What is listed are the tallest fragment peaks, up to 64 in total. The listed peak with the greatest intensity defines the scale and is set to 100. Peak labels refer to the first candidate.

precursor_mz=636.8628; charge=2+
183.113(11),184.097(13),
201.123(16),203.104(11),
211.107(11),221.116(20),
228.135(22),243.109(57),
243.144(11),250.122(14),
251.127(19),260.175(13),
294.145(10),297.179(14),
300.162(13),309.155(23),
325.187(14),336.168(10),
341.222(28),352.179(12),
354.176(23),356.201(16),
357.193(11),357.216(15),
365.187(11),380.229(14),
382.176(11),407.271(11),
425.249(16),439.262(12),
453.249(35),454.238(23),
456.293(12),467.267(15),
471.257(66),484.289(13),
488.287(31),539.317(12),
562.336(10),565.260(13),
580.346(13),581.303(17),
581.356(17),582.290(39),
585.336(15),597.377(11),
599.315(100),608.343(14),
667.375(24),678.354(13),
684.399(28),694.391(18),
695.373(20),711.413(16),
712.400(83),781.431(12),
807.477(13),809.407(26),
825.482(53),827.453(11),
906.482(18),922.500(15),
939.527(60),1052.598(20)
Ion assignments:
ion	m/z
b5	599.32
b6	712.40
b4	471.26
b8	939.53
int NQ	243.11
b7	825.48
b5-NH3	582.29
b4-H2O	453.25
int LN	228.14
b6-NH3	695.37
y2	221.12
b6-H2O	694.39
b5-H2O	581.30
a2	201.12
b8-NH3	922.50
b3	357.22
b7-H2O	807.48
b5++	300.16
int LKNQ	484.29
y2-H2O	203.10
b2-H2O	211.11
int KN	243.14
Match: DLKNQILNLTT, 0.99
Chemical formula: C55H97N15O19; Monoisotopic mass: 1271.7085 Da; Cleavages seen: 7 of 10; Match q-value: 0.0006; Neutral mass: 1271.711 Da

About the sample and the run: Sample conditions: organism: adeno-associated virus (recombinant vector); strain: AAV serotype 5; material: purified recombinant AAV vector preparation. The proteins had been digested by Asp-N. Analysis was carried out on timsTOF fleX MALDI-2.